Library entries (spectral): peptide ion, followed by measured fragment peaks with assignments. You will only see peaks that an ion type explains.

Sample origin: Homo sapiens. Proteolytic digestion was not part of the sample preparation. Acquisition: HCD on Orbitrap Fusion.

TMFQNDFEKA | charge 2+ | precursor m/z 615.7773
998.456   100 <y8>
205.101   77 <a2>
120.081   54 <imm F>
233.095   44 <b2>
723.330   27 <y6>
499.732   25 <y8++>
851.388   24 <y7>
218.150   22 <y2>
834.363   13 <y7-NH3>
276.134   13 <internal-FQ>
240.134   13 <internal-EK-H2O>
1013.401   12 <b8>
101.071   11 <imm Q>
494.261   9 <y4>
377.146   9 <internal-NDF>
606.771   7 <precursor-H2O++>
505.204   7 <internal-FQND>
571.253   7 <b9++>
609.288   7 <y5>
833.378   6 <y7-H2O>
201.123   6 <y2-NH3>
347.192   6 <y3>
230.077   6 <internal-ND>
380.164   6 <b3>
104.053   5 <imm M>
358.136   5 <internal-QND>
1129.496   4 <y9>
506.189   4 <internal-NDFE>
277.118   4 <internal-FE>
259.108   4 <internal-FE-H2O>
329.182   4 <y3-H2O>
508.223   4 <b4>
737.292   3 <b6>
980.446   3 <y8-H2O>
565.252   3 <y9++>
258.145   3 <internal-EK>
981.431   2 <y8-NH3>
562.743   2 <b9-NH3++>
Posterior probability: 99%

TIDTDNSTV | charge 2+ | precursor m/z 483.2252
187.144   100 <a2>
118.086   49 <y1>
215.139   30 <b2>
86.096   22 <imm L/I>
830.352   16 <b8-H2O>
219.134   15 <y2>
848.363   14 <b8>
729.304   12 <b7-H2O>
217.082   10 <internal-DT>
189.087   10 <internal-ST>
474.220   9 <precursor-H2O++>
747.314   9 <b7>
751.309   8 <y7>
446.151   8 <internal-DTDN>
199.071   8 <internal-DT-H2O>
330.166   6 <b3>
87.055   6 <imm N>
201.123   5 <y2-H2O>
733.298   5 <y7-H2O>
314.098   5 <internal-DTD-H2O>
660.283   4 <b6>
546.240   4 <b5>
202.082   4 <internal-NS>
171.076   4 <internal-ST-H2O>
734.288   3 <y7-NH3>
332.108   3 <internal-DTD>
Posterior probability: 99%

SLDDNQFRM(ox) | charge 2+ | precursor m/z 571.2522
173.128   100 <a2>
941.375   57 <y7>
877.378   31 <y7-CH4SO>
86.096   30 <imm L/I>
201.123   23 <b2>
469.223   16 <y3>
826.349   15 <y6>
322.154   14 <y2>
562.739   13 <precursor-NH3++>
762.351   11 <y6-CH4SO>
647.326   11 <y5-CH4SO>
562.244   10 <precursor-H2O++>
711.323   10 <y5>
87.055   9 <imm N>
976.446   9 <b8>
166.053   8 <y1>
316.150   8 <b3>
471.192   8 <y7++>
597.280   7 <y4>
405.224   6 <y3-CH4SO>
183.113   5 <b2-H2O>
924.356   5 <y7-NH3>
673.277   4 <b6>
258.156   4 <y2-CH4SO>
923.364   4 <y7-H2O>
820.347   3 <b7>
101.071   3 <imm Q>
112.087   3 <imm R-NH3>
84.044   3 <imm Q-NH3>
Posterior probability: 99%

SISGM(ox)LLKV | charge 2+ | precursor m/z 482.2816
173.129   100 <a2>
763.438   69 <y7>
86.096   31 <imm L/I>
201.124   28 <b2>
246.181   14 <y2>
699.440   12 <y7-CH4SO>
292.097   11 <internal-SGM(ox)>
405.181   7 <internal-ISGM(ox)>
718.381   6 <b7>
423.742   6 <b8++>
84.081   6 <imm K-NH3>
676.407   5 <y6>
473.276   5 <precursor-H2O++>
700.370   4 <b7-H2O>
118.086   4 <y1>
846.475   3 <b8>
242.187   3 <internal-LK>
359.266   3 <y3>
587.287   2 <b6-H2O>
205.064   2 <internal-GM(ox)>
288.156   2 <b3>
229.155   2 <y2-NH3>
472.350   2 <y4>
745.429   2 <y7-H2O>
382.223   2 <y7++>
318.149   2 <internal-GM(ox)L>
605.297   1 <b6>
474.203   1 <b5-H2O>
274.086   1 <internal-SGM(ox)-H2O>
Posterior probability: 99%

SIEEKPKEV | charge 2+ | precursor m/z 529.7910
173.130   100 <a2>
858.466   38 <y7>
226.157   21 <internal-KP>
472.282   21 <y4>
86.097   20 <imm L/I>
201.125   20 <b2>
840.455   12 <y7-H2O>
729.422   9 <y6>
355.201   9 <internal-EKP>
600.378   8 <y5>
229.120   8 <y2-H2O>
84.081   8 <imm K-NH3>
420.731   8 <y7-H2O++>
471.255   5 <b8++>
375.228   4 <y3>
429.737   4 <y7++>
486.283   4 <y8++>
183.114   4 <b2-H2O>
337.190   4 <internal-EKP-H2O>
812.459   3 <b7>
330.169   3 <b3>
118.087   3 <y1>
102.056   3 <imm E>
711.411   3 <y6-H2O>
259.095   3 <internal-EE>
84.045   3 <imm E-H2O>
520.791   2 <precursor-H2O++>
483.298   2 <internal-EKPK>
459.213   2 <b4>
243.136   2 <internal-IE>
354.254   2 <internal-KPK>
247.131   1 <y2>
Posterior probability: 99%

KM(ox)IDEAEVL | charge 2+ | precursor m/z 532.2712
86.097   100 <imm L/I>
833.378   80 <b7>
84.081   36 <imm K-NH3>
231.172   27 <y2>
932.447   25 <b8>
466.727   24 <b8++>
132.103   23 <y1>
704.334   11 <b6>
769.378   9 <b7-CH4SO>
102.055   9 <imm E>
417.193   8 <b7++>
633.296   8 <b5>
84.045   7 <imm E-H2O>
868.448   3 <b8-CH4SO>
523.271   3 <precursor-H2O++>
815.367   3 <b7-H2O>
Posterior probability: 99%